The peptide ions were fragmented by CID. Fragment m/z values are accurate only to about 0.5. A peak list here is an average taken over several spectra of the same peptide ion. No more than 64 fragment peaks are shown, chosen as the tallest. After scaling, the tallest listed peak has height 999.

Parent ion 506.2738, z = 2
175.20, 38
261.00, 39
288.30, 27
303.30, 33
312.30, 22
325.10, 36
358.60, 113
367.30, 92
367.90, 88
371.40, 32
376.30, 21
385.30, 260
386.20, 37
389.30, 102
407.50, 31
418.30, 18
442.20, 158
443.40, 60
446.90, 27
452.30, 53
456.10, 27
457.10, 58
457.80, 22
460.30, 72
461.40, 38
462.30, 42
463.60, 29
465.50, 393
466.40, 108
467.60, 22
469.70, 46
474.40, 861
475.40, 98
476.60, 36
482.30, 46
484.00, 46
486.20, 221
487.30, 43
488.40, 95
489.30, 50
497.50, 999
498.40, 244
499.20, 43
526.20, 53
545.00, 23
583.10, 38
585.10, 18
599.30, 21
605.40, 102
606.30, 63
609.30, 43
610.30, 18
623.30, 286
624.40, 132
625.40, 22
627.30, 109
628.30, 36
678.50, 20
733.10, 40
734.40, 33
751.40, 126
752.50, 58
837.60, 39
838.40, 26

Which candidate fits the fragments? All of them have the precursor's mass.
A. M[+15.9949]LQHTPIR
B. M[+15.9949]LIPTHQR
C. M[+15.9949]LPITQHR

M[+15.9949]LQHTPIR, option A.

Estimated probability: 0.99
Interpreted peaks:
175.20 → y1
261.00 → b2
288.30 → y2
367.30 → y3-H2O or y6-H2O^2
385.30 → y3
386.20 → y3 13C
389.30 → b3
486.20 → y4
487.30 → y4 13C
497.50 → p-H2O^2
526.20 → b4
605.40 → y5-H2O
609.30 → b5-H2O
623.30 → y5
624.40 → y5 13C
627.30 → b5
628.30 → b5 13C
734.40 → y6-NH3
751.40 → y6
752.50 → y6 13C
837.60 → b7
838.40 → b7 13C